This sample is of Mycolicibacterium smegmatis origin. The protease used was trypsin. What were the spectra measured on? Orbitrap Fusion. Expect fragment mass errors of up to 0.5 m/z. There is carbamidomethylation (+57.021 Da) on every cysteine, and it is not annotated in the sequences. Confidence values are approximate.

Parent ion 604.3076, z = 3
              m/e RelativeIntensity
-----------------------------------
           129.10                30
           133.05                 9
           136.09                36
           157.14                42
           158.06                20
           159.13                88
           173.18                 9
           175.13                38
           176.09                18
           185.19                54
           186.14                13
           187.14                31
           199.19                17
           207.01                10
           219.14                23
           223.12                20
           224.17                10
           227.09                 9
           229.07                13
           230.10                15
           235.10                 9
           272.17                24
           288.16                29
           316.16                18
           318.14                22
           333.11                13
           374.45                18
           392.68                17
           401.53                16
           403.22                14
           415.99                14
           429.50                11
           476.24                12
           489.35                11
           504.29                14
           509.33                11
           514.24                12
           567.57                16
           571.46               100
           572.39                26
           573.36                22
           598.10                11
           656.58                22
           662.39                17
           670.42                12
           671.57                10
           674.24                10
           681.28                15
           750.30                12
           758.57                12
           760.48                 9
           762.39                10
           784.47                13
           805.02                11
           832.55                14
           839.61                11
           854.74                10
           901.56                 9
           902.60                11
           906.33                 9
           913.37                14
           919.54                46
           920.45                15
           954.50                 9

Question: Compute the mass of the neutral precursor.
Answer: 1809.901 Da; that is (m/z − 1.00728) times 3.

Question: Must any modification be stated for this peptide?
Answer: None to report.

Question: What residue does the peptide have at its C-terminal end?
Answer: R (arginine).

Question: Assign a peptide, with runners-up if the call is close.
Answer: SPEWAAHISGLSADTLR
Chance of being right: 98%

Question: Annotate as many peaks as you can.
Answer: 157.14 = a2 or y1-H2O, 159.13 = Imm-W, 175.13 = y1, 185.19 = b2, 288.16 = y2 or y5++, 504.29 = y4, 571.46 = b5, 572.39 = b5 M+1, 656.58 = y13++, 662.39 = y6, 762.39 = b15++, 832.55 = y8, 919.54 = y9, 920.45 = y9 M+1

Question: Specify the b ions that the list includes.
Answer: b2, b5 and b15.

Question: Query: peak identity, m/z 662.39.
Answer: m/z 662.39 is identified as y6, representing the last 6 residues (SADTLR), charge 1+.

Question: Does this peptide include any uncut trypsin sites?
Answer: Count: 0.

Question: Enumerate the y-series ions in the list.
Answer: y1, y4, y6, y8, y9 and y13.